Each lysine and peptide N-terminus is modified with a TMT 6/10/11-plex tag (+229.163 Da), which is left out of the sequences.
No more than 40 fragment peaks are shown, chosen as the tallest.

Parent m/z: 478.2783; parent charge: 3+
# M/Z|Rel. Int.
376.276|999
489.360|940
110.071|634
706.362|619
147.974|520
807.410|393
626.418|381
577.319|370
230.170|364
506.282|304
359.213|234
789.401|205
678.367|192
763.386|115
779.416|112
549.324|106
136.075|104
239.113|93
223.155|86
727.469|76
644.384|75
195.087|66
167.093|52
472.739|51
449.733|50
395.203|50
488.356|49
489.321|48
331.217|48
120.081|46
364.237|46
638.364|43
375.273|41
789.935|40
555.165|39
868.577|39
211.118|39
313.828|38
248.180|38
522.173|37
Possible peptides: {"EFAETHIK": 0.99}
Elemental formula: C60[13C]8H107N13[15N]2O18; Mass error: +0.2 ppm; Share of listed intensity explained: 80%; From protein: Leucine-rich PPR motif-containing protein, mitochondrial (LRPPRC, A0A8C0NJH3); Protein's organism: Canis lupus; Precursor neutral mass: 1431.813 Da
Annotated peaks: 110.071 H immonium, 120.081 F immonium, 211.118 TH-CO internal, 230.170 tag ion, 239.113 TH internal, 331.217 a1, 359.213 b1, 364.237 y4^2, 376.276 y1, 472.739 b6^2, 489.360 y2, 506.282 b2, 549.324 a3, 577.319 b3, 626.418 y3, 678.367 a4, 706.362 b4, 727.469 y4, 779.416 a5, 789.401 b5-H2O, 807.410 b5

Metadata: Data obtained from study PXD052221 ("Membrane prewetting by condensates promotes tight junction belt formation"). This sample is of Canis lupus familiaris origin. Recorded for this sample: strain: MDCK-II. The protease here was trypsin. These spectra were measured on Orbitrap Fusion Lumos.